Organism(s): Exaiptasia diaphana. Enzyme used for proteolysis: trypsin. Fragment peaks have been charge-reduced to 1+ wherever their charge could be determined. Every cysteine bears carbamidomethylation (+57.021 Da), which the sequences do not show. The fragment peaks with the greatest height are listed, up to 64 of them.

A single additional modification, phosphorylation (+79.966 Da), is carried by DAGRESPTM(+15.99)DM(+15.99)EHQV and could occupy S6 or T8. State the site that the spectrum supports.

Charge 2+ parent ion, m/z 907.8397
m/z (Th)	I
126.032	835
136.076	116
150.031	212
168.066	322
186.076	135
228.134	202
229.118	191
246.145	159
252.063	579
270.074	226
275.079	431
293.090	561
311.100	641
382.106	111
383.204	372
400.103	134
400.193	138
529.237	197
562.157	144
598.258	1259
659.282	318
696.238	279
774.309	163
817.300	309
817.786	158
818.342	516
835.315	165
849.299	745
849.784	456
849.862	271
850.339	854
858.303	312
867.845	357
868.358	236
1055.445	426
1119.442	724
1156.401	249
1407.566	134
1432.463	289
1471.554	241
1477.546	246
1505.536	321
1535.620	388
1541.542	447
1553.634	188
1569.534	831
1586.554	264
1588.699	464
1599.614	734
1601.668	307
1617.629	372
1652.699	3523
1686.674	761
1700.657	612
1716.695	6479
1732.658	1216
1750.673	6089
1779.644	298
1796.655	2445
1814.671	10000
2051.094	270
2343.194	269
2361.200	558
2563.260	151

S6, not T8, is consistent with b6 at 696.238 and y9 at 1119.442. The modification resides on S6; written in full, DAGRES(+79.97)PTM(+15.99)DM(+15.99)EHQV.

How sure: very strong, 99%
Fragment assignments: 246.145 (y2 +QV) | 383.204 (y3 +H) | 659.282 (y5 +M(+15.99)E) | 774.309 (y6 +D) | 1119.442 (y9 +PTM(+15.99)) | 400.193 (b4) | 529.237 (b5 +E) | 696.238 (b6 +S(+79.97)) | 1156.401 (b10) | 1432.463 (b12 +M(+15.99)E) | 1569.534 (b13 +H) | 849.299 (b14^2 +Q) | 228.134 (y2-H2O) | 229.118 (y2-NH3) | 1055.445 (y9-CH4SO) | 1601.668 (y14-H3PO4) | 598.258 (b6-H3PO4) | 1471.554 (b13-H3PO4) | 1505.536 (b13-CH4SO) | 1599.614 (b14-H3PO4) | 1541.542 (a13) | 1814.671 (p)